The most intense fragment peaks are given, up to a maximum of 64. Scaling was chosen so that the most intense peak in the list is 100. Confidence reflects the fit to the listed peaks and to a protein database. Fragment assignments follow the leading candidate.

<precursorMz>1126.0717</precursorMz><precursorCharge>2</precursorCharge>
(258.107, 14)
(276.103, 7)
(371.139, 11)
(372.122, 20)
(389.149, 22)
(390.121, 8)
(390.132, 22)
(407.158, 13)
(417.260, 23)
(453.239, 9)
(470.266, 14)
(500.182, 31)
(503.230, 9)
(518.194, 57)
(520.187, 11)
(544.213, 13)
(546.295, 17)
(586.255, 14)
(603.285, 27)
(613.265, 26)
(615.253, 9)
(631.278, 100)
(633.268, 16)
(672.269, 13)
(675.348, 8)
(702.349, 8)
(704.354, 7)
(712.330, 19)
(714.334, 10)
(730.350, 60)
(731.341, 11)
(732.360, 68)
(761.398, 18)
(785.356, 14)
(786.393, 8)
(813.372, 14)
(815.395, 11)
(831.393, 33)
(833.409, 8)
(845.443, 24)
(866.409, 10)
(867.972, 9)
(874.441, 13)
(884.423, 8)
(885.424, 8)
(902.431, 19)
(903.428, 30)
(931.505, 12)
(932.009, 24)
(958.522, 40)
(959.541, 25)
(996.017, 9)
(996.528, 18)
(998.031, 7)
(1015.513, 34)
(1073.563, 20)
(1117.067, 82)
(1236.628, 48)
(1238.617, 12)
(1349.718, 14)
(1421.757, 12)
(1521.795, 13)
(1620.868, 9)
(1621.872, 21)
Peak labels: 258.107 (internal-EQ); 371.139 (internal-MEQ-H2O); 372.122 (b3-H2O); 389.149 (internal-MEQ); 390.132 (b3); 417.260 (y3); 500.182 (b4-H2O); 518.194 (b4); 546.295 (y4); 603.285 (a5); 613.265 (b5-H2O); 631.278 (b5); 675.348 (y5); 702.349 (y12-NH3^2); 712.330 (b6-H2O); 730.350 (b6); 732.360 (y6); 761.398 (y13^2); 813.372 (b7-H2O); 831.393 (b7); 845.443 (y7); 874.441 (a8); 884.423 (b8-H2O); 885.424 (b8-H2O isotope); 902.431 (b8); 931.505 (y16^2); 932.009 (y16^2 isotope); 958.522 (y8); 996.017 (y17^2); 996.528 (y17^2 isotope); 1015.513 (b9); 1073.563 (y9); 1117.067 (parent-H2O^2); 1236.628 (y10); 1349.718 (y11); 1521.795 (y13); 1620.868 (y14)
First choice: EMEQIVTAIYDLLGEENRK [99%]
Theoretical neutral mass: 2250.1202 Da; Precursor mass error: +3.8 ppm; Bond coverage: 15 of 18; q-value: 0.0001; Measured neutral mass: 2250.129 Da

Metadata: The specimen is from Adineta vaga. Conditions of this sample: material: whole animal soluble protein extract. Digestion protease: trypsin. The measurements were made on timsTOF Pro.